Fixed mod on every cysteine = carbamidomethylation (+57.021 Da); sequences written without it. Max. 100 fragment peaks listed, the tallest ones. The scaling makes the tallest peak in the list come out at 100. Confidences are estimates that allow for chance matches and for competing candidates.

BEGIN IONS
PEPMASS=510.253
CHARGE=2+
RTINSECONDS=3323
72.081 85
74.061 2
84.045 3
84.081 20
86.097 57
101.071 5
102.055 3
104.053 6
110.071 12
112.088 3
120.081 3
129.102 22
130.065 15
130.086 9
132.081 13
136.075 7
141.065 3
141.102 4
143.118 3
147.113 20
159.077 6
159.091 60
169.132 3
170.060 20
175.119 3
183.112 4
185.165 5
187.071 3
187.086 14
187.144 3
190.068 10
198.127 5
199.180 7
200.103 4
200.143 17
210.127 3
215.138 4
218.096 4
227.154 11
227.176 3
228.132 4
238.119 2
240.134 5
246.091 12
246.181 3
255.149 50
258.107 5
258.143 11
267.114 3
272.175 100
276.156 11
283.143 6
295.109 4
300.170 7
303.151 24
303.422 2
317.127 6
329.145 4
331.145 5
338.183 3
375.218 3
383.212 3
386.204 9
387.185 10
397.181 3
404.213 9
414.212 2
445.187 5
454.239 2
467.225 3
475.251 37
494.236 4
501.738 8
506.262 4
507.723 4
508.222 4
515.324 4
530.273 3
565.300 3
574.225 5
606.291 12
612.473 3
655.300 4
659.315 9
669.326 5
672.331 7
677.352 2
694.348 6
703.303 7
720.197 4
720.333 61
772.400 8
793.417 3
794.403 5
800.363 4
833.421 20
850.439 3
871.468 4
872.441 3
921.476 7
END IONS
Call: WINMAQEK - 0.99
PTMs: none | Intensity explained: 53% | Backbone bonds with an ion: 7 of 7 | Source protein: Urocanate hydratase (hutU, A0ABM5M2R1)
Fragment annotation: 272.175 [a2], 720.333 [y6], 159.091 [imm W], 86.097 [imm L/I], 475.251 [y4], 129.102 [y1-H2O], 833.421 [y7], 147.113 [y1], 84.081 [imm K-NH3], 606.291 [y5], 246.091 [internal-NM], 276.156 [y2], 258.143 [y2-H2O], 387.185 [y3-NH3], 404.213 [y3], 130.086 [y1-NH3], 386.204 [y3-H2O], 501.738 [parent-NH3++], 703.303 [y6-NH3], 300.170 [b2], 317.127 [internal-NMA], 104.053 [imm M], 445.187 [internal-NMAQ], 101.071 [imm Q], 331.145 [internal-MAQ], 258.107 [internal-QE], 329.145 [internal-AQE], 218.096 [internal-NM-CO], 200.103 [internal-AQ], 228.132 [internal-IN], 102.055 [imm E], 84.045 [imm E-H2O], 414.212 [b3]

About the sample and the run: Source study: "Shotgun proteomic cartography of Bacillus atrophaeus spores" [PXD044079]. Organism: Bacillus atrophaeus ATCC 9372. Experimental condition: strain: ATCC 9372; material: spores; extract: SDS-PAGE single band, trypsin digest. enzyme=trypsin. These spectra were measured on Q Exactive HF.